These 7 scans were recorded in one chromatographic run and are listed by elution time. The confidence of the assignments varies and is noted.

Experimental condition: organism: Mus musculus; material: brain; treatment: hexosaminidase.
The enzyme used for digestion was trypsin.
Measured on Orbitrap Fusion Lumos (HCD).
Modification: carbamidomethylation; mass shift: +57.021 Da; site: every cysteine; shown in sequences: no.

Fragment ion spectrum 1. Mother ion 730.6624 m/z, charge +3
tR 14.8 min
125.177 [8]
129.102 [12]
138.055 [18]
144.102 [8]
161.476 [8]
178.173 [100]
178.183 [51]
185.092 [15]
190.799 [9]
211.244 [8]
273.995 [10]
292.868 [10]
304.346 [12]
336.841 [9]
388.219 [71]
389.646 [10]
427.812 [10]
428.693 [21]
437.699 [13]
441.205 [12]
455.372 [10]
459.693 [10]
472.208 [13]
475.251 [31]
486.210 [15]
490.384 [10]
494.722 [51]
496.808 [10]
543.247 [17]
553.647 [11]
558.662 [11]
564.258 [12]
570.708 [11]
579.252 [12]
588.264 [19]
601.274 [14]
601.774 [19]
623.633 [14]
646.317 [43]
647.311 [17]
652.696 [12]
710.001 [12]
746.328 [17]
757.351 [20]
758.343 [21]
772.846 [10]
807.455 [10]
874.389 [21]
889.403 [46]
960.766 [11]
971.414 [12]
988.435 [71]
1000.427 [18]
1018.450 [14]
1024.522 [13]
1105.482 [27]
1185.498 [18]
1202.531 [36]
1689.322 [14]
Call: GGQAHHGTQNPSQ[Deamidated]DQGNSPSGK (0.85)
Fragment annotation:
988.435 → b10
388.219 → y4
494.722 → b10^2+
889.403 → y9
646.317 → y7
1202.531 → y12
475.251 → y5
1105.482 → y11
874.389 → b9
428.693 → b9-H2O^2+
757.351 → y8-NH3
601.774 → y12^2+
588.264 → b6
1000.427 → y10-H2O
1185.498 → y12-NH3
543.247 → b11^2+
746.328 → b8
486.210 → b10-NH3^2+
185.092 → internal PS
1018.450 → y10
437.699 → b9^2+
129.102 → y1-H2O
971.414 → b10-NH3

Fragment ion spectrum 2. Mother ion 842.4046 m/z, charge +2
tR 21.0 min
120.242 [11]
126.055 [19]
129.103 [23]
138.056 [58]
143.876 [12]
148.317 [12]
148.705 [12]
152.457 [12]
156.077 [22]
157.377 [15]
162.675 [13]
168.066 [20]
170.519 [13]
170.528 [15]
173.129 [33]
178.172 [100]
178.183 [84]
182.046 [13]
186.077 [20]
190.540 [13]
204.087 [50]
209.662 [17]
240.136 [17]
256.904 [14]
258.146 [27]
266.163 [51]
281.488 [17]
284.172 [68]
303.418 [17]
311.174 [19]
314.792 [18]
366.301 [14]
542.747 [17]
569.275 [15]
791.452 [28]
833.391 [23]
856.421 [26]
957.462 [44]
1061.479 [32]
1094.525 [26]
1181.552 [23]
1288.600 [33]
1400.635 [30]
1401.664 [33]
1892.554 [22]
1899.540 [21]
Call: LGSASSSHTSIQEN[Deamidated]HK (0.90)
Fragment annotation:
284.172 → y2
266.163 → y2-H2O
957.462 → y8
1400.635 → b14
258.146 → b3
856.421 → y7
1094.525 → y9
1181.552 → y10
129.103 → y1-H2O
833.391 → p-H2O^2+
311.174 → b4-H2O
240.136 → b3-H2O

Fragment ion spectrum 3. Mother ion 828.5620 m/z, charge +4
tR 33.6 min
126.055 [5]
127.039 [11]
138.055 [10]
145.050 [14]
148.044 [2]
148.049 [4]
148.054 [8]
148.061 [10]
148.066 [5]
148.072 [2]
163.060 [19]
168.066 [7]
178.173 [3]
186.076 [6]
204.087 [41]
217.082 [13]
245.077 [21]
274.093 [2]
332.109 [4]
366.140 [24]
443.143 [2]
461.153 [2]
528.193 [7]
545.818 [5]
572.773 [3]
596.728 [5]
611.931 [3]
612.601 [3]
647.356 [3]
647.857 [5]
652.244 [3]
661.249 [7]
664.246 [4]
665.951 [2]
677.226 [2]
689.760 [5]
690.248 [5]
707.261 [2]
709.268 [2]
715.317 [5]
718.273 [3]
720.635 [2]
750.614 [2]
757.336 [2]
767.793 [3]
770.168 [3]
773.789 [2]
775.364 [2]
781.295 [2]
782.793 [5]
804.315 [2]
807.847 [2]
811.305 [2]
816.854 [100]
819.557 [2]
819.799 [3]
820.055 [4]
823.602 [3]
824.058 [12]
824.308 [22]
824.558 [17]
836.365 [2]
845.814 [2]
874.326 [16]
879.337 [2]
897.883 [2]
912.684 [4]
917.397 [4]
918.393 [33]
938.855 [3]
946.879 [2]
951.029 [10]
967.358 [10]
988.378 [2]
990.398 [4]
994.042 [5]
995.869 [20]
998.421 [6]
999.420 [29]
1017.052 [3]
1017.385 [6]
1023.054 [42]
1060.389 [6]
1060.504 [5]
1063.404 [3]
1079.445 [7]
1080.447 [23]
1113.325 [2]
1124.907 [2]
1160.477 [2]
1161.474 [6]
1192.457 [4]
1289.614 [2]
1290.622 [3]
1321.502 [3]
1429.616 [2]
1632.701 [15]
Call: DESEDTKEEEEGGEGEEEDTKES[Phospho]EEEEK (0.70) or DESEDTKEEEEGGEGEEEDT[Phospho]KESEEEEK (0.15)
Fragment annotation (best match):
1023.054 → y26^3+
824.308 → p-NH3^4+
245.077 → b2
995.869 → y17^2+
824.558 → p-NH3^4+ iso1
874.326 → y14^2+
217.082 → a2
824.058 → p-H2O^4+
951.029 → y24^3+
967.358 → y16^2+
661.249 → b11^2+
1060.389 → y18^2+
596.728 → b10^2+
689.760 → b12^2+
782.793 → b14^2+
994.042 → y25^3+
332.109 → b3
1192.457 → b10
664.246 → y17^3+
912.684 → y23^3+
1321.502 → b11
1063.404 → b9
718.273 → b13^2+
938.855 → y15^2+
652.244 → y10^2+
443.143 → b4-H2O
781.295 → y12^2+
707.261 → y18^3+
1124.907 → y19^2+
677.226 → b6
461.153 → b4
946.879 → y17-H3PO4^2+
845.814 → y13^2+
811.305 → b15^2+
773.789 → b14-H2O^2+
709.268 → b13-H2O^2+

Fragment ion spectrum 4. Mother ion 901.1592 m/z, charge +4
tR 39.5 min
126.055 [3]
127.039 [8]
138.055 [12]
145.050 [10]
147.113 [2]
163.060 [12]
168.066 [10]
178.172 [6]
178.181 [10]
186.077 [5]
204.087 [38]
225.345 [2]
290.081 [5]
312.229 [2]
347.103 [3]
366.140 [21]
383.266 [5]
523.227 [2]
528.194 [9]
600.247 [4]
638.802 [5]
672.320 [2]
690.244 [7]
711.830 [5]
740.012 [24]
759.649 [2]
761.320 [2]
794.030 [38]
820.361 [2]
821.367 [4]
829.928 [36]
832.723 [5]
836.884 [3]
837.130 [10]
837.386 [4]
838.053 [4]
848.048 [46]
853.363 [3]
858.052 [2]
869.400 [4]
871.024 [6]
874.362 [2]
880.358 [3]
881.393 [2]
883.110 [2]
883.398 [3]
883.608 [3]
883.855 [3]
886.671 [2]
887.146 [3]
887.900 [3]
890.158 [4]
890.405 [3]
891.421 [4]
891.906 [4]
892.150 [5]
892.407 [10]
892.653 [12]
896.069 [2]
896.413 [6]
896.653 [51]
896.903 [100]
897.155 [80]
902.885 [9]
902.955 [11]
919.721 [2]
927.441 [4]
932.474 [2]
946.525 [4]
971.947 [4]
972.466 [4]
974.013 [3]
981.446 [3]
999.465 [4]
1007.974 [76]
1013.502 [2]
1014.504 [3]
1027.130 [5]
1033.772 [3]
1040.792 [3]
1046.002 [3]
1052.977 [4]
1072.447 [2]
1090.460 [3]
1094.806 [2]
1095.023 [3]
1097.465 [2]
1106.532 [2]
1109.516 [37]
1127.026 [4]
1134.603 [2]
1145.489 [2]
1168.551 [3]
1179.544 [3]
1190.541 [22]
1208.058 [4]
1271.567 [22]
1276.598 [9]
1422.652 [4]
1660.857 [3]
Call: EQHQHSDLDSN[Deamidated]QTHSAGTMTSSSSTTNIDDLKK (0.35) or EQHQHSDLDSNQTHSAGTMTSSSSTTNIDDLKK via the M+1 peak (0.25) or EQHQHSDLDSNQ[Deamidated]THSAGTMTSSSSTTNIDDLKK (0.20)
Fragment annotation (best match):
896.903 → p-NH3^4+
897.155 → p-NH3^4+ iso1
896.653 → p-H2O^4+
837.130 → y31^4+ iso1
1027.130 → y29^3+
972.466 → y19^2+
838.053 → y24^3+
837.386 → y31^4+ iso2
946.525 → y8
1090.460 → b9
981.446 → y28^3+
1033.772 → b29^3+
836.884 → y31^4+
523.227 → b4
919.721 → b26^3+
1072.447 → b9-H2O
761.320 → b13^2+
147.113 → y1
1134.603 → y10

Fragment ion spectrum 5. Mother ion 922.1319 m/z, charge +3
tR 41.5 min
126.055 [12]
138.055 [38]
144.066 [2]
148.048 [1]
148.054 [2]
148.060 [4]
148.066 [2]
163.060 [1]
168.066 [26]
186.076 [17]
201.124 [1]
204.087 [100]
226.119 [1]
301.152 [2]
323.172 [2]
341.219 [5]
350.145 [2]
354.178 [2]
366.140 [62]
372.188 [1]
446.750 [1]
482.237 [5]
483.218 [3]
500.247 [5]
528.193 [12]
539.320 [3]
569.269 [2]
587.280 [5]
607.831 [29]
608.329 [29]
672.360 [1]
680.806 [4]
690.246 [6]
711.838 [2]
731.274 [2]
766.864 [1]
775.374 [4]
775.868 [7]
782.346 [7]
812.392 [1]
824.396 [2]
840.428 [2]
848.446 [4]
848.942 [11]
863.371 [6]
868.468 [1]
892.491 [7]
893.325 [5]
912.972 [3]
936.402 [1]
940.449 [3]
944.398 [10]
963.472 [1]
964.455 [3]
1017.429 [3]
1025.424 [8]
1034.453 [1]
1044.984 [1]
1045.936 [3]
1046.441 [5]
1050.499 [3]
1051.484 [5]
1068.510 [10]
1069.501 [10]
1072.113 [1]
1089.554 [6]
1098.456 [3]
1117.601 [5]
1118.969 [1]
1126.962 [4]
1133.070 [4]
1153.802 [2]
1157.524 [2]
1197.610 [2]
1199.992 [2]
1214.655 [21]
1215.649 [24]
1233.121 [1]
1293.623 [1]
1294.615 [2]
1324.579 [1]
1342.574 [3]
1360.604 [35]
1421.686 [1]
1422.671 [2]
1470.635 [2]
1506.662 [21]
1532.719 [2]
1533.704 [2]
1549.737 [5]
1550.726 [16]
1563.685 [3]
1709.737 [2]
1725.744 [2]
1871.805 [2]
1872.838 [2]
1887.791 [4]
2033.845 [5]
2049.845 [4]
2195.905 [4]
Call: GSGVAQSPQQQPQQ[Deamidated]QPPQPQQPTPPK (0.50) or GSGVAQSPQQQPQ[Deamidated]QQPPQPQQPTPPK (0.25) or GSGVAQSPQQQPQQQ[Deamidated]PPQPQQPTPPK (0.25)
Fragment annotation (best match):
608.329 → y11^2+ iso1
607.831 → y11^2+
1215.649 → y11 iso1
1214.655 → y11
1550.726 → b15
848.942 → y15^2+
1068.510 → b11
892.491 → y8
1089.554 → y19^2+
482.237 → b6-H2O
1051.484 → b11-NH3
500.247 → b6
587.280 → b7
1117.601 → y10
341.219 → y3
1133.070 → y20^2+
1050.499 → b11-H2O
483.218 → b6-NH3
940.449 → b10
539.320 → y5
912.972 → y16^2+
1422.671 → b14
323.172 → internal QPP
1533.704 → b15-NH3
354.178 → b5-H2O
569.269 → b7-H2O
301.152 → b4
1532.719 → b15-H2O
840.428 → y15-NH3^2+
372.188 → b5
1293.623 → b13
812.392 → b9
446.750 → y8^2+

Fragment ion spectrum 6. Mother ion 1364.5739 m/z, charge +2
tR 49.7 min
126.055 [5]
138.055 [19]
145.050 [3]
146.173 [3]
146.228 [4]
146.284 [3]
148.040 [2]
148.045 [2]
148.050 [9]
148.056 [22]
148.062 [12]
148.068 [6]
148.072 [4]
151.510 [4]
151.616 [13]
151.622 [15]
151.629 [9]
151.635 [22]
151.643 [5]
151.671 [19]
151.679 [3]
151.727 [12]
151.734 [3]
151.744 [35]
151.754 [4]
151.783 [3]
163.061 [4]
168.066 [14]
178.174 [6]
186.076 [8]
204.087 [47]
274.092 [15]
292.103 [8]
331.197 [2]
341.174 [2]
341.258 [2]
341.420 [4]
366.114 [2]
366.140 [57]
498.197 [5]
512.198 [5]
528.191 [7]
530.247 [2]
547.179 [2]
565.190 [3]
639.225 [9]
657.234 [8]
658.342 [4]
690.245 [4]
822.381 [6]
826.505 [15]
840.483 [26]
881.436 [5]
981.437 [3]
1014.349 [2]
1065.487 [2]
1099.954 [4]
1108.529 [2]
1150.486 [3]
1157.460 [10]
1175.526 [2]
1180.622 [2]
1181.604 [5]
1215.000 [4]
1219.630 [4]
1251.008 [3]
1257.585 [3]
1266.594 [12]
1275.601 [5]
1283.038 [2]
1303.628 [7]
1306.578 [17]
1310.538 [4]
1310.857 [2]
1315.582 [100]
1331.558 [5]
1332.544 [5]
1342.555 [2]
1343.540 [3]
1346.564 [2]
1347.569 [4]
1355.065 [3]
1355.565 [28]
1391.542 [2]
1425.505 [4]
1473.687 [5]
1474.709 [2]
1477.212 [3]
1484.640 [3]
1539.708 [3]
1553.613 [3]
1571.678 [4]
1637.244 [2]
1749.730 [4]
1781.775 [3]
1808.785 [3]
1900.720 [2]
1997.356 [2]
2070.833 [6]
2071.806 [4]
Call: DIATEKPGS[Phospho]PVKST[Phospho]PAS[Phospho]PVQS[Phospho]PSK (0.50) or DIATEKPGS[Phospho]PVKS[Phospho]TPAS[Phospho]PVQS[Phospho]PSK (0.35)
Fragment annotation (best match):
1315.582 → p-H3PO4^2+
1355.565 → p-H2O^2+
1157.460 → y10
1303.628 → b12
822.381 → y7
2070.833 → y18
881.436 → b9-H3PO4
498.197 → y4
1473.687 → b14-H3PO4
1425.505 → y12
1099.954 → y19^2+
1749.730 → y15
658.342 → b6
1215.000 → y21^2+
1571.678 → b14
1553.613 → y13
1150.486 → b21-H3PO4^2+
1808.785 → b17-H3PO4
530.247 → b5
331.197 → y3
1175.526 → b11

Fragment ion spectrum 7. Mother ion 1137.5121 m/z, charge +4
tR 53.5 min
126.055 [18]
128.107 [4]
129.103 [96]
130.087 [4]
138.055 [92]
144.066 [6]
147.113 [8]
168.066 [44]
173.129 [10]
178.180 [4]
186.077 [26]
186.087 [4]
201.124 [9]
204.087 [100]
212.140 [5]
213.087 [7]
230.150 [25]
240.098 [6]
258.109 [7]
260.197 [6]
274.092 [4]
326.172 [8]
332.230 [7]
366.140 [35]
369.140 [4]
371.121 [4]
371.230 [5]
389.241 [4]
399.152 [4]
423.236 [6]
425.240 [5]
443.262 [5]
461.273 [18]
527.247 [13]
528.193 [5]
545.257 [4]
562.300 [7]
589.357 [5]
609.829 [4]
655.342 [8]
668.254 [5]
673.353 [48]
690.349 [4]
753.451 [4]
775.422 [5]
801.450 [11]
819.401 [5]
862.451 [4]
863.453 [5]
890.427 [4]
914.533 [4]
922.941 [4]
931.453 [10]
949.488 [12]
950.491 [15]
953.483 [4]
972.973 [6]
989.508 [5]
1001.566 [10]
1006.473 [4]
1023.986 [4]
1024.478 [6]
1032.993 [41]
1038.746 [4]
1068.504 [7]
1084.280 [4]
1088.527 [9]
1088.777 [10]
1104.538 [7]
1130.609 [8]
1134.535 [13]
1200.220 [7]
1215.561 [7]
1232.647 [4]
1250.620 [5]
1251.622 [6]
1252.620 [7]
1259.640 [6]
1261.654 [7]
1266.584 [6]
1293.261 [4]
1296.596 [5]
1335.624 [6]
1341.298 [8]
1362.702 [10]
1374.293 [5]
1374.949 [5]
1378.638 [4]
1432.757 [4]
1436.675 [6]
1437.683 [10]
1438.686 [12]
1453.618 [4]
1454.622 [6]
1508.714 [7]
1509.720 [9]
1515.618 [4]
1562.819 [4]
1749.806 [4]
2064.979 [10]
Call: VTKPDLVHQEAVDKEESYES[Phospho]S[Phospho]GEHESLTMESLKPDEGKK via the M+1 peak (0.30) or VTKPDLVHQEAVDKEES[Phospho]YES[Phospho]SGEHESLTMESLKPDEGKK via the M+1 peak (0.10) or VTKPDLVHQEAVDKEESY[Phospho]ES[Phospho]SGEHESLTMESLKPDEGKK via the M+1 peak (0.10) or VTKPDLVHQEAVDKEES[Phospho]YESS[Phospho]GEHESLTMESLKPDEGKK via the M+1 peak (0.10)
Fragment annotation (best match):
129.103 → y1-H2O
673.353 → y6
461.273 → y4
801.450 → y7
173.129 → a2
1001.566 → y9
1362.702 → y12
201.124 → b2
147.113 → y1
655.342 → y6-H2O
1130.609 → y10
1261.654 → y11
332.230 → y3
443.262 → y4-H2O
1562.819 → y14
130.087 → y1-NH3
690.349 → b18^3+
1432.757 → b13
753.451 → b7
914.533 → y8
609.829 → b11^2+
953.483 → b17^2+